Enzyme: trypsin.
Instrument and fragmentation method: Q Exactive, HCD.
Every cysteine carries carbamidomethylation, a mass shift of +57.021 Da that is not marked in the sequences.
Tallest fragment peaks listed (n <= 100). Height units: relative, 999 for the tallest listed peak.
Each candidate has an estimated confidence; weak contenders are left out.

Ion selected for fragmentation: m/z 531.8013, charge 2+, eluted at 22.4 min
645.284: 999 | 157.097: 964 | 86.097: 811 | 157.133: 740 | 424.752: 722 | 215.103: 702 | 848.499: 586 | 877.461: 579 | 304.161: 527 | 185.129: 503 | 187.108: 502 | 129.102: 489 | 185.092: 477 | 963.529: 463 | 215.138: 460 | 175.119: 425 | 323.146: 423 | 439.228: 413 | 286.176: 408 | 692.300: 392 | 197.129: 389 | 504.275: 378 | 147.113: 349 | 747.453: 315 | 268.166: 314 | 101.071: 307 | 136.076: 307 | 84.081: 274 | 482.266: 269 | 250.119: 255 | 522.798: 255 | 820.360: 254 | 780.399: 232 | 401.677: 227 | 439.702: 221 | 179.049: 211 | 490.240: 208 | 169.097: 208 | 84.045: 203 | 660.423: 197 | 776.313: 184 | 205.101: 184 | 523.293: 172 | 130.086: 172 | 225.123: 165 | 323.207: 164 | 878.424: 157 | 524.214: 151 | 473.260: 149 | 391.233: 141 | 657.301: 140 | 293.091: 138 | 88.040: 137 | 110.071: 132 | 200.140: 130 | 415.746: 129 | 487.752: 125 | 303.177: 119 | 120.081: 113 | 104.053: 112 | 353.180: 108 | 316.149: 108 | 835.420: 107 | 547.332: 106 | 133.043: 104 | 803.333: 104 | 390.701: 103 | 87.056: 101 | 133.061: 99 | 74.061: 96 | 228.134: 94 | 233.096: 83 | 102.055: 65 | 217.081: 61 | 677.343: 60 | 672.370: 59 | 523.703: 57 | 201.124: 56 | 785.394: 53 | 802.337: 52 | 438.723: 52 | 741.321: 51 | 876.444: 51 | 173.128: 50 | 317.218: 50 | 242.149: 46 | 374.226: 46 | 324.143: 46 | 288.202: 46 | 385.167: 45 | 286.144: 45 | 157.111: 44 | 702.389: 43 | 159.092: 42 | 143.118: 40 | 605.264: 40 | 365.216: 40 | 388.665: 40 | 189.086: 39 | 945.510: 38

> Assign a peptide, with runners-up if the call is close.
VDTSIRPFK
Estimated confidence: 99%
Could also be: -

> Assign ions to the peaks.
y1 at 147.113; y3 at 391.233; y4 at 547.332; y5 at 660.423; y6 at 747.453; y6 2+ at 374.226; y7 at 848.499; y7 2+ at 424.752; y8 at 963.529; y8 2+ at 482.266; b2 at 215.103; b3 at 316.149; b6 at 672.370; y1-H2O at 129.102; y1-NH3 at 130.086; y7-H2O 2+ at 415.746; y8-H2O at 945.510; y8-H2O 2+ at 473.260; b4-H2O at 385.167; a2 at 187.108; precursor-H2O 2+ at 522.798; precursor-NH3 2+ at 523.293; T immonium at 74.061; K-NH3 immonium at 84.081; L/I immonium at 86.097; D immonium at 88.040; F immonium at 120.081

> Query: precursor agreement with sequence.
The m/z should be 531.8007 in theory, so the error is +1.0 ppm.

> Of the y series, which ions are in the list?
y1, y3, y4, y5, y6, y7 and y8.

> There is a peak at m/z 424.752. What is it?
Peak m/z 424.752 -> y7 2+: the last 7 residues (TSIRPFK), charge 2+.

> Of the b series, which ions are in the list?
b2, b3 and b6.